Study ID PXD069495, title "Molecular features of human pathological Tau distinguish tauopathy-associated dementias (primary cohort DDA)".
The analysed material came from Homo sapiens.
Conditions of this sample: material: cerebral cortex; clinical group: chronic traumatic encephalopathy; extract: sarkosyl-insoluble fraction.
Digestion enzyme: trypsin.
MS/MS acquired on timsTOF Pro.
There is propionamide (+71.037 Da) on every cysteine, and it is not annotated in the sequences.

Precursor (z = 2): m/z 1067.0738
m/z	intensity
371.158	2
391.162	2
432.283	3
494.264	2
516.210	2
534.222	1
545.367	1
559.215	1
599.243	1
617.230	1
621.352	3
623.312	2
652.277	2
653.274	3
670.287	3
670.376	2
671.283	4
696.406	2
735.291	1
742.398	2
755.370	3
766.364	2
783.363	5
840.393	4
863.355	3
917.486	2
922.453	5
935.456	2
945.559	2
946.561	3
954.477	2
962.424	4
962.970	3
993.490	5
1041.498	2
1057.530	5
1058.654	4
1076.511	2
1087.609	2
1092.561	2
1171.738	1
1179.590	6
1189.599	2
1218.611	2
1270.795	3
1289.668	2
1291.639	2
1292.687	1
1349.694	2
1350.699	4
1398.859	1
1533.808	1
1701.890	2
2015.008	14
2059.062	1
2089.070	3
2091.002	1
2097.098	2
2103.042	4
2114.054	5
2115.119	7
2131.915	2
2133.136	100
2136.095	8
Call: GPDTYNSQVLIEATVIALTK, very likely, 90%
Modified residues: none
Mass error: -1.6 ppm
Share of listed intensity explained: 47%
Bonds covered: 9 of 19
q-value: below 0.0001
From protein: Neurofibromin (NF1, P21359)
Protein positions: 2281-2300
Species: Homo sapiens
Matched peaks: 2133.14 = prec | 962.42 = b9 | 1058.65 = y10 | 863.36 = b8 | 432.28 = y4 | 1270.80 = y12 | 1701.89 = b16 | 516.21 = b5-H2O | 371.16 = b4 | 945.56 = y9 | 1398.86 = y13 | 1171.74 = y11 | 735.29 = b7 | 534.22 = b5 | 545.37 = y5